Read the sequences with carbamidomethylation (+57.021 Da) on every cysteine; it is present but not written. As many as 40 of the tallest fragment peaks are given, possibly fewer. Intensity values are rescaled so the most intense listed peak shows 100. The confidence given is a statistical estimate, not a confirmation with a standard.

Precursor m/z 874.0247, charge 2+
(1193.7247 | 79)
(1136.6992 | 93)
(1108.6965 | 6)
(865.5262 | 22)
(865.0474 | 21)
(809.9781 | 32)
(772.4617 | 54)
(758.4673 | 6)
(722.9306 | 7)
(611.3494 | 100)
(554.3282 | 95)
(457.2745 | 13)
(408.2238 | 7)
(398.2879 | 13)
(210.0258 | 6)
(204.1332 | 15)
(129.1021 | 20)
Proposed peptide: KIRGPVLCLVGPPGVGK 0.90
PTMs: only the fixed ones
Molecular formula: C79H139N23O19S
Theoretical neutral mass: 1746.0338 Da
Precursor mass error: +0.6 ppm
Share of listed intensity explained: 94%
Bond coverage: 7 of 16
Protein match: Lon protease (lon-II, Q88KI8)
Organism: Pseudomonas putida
Measured neutral mass: 1746.035 Da
Order not fixed by the main ion series: I2-R3, G4-V10, P13-G14, G16-K17
Peak identities:
611.3494,y7
554.3282,y6
1136.6992,b10
1193.7247,b11
772.4617,b15++
809.9781,y16++
865.5262,parent-NH3++
129.1021,y1-H2O
204.1332,y2
457.2745,y5
398.2879,b3
408.2238,internal PPGVG
722.9306,b14++
1108.6965,a10

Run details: The sample is from Pseudomonas putida KT2440. For digestion, trypsin was used. Instrument | LTQ Orbitrap XL.